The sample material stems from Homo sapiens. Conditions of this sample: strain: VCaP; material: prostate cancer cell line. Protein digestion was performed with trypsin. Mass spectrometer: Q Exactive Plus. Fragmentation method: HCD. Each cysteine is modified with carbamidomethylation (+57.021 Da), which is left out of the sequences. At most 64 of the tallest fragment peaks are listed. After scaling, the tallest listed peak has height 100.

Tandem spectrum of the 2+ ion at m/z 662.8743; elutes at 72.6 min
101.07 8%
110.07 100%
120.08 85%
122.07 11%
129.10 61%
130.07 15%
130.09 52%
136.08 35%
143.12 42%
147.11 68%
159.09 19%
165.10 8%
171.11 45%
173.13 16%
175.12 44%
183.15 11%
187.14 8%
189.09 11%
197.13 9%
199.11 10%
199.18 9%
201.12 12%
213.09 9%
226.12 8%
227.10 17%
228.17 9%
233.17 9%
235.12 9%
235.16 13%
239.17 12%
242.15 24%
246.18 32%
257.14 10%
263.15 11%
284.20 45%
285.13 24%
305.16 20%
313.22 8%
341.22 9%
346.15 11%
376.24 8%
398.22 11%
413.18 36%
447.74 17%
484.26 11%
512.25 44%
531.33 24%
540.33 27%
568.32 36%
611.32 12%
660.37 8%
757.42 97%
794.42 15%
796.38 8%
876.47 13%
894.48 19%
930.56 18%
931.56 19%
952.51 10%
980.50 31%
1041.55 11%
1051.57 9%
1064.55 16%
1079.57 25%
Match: GLLFHPEWVVK
Probability: 0.99
Modified residues: none; Elemental formula: C66H97N15O14; Error: +0.1 ppm; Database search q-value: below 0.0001; Protein match: Transportin-2 (TNPO2, O14787); Taxon: Homo sapiens; Residues the ladder does not order: G1-L2
Peak assignments: {"H immonium": 110.07, "y6": 757.42, "F immonium": 120.08, "y1": 147.11, "y1-18": 129.10, "y1-17": 130.09, "b3": 284.20, "b2": 171.11, "internal PEWV": 512.25, "a2": 143.12, "b5": 568.32, "internal PEW": 413.18, "y2": 246.18, "b8": 980.50, "a5": 540.33, "b9": 1079.57, "internal FH": 285.13, "y4": 531.33, "y7": 894.48, "W immonium": 159.09, "internal PE": 227.10, "y7^2+": 447.74, "b7": 794.42, "y7-18": 876.47, "internal PEWVV": 611.32, "y8": 1041.55, "internal LFH": 398.22, "internal FH-28": 257.14, "a8": 952.51, "internal PE-28": 199.11, "a9": 1051.57, "y2-18": 228.17, "internal HP": 235.12, "y5": 660.37}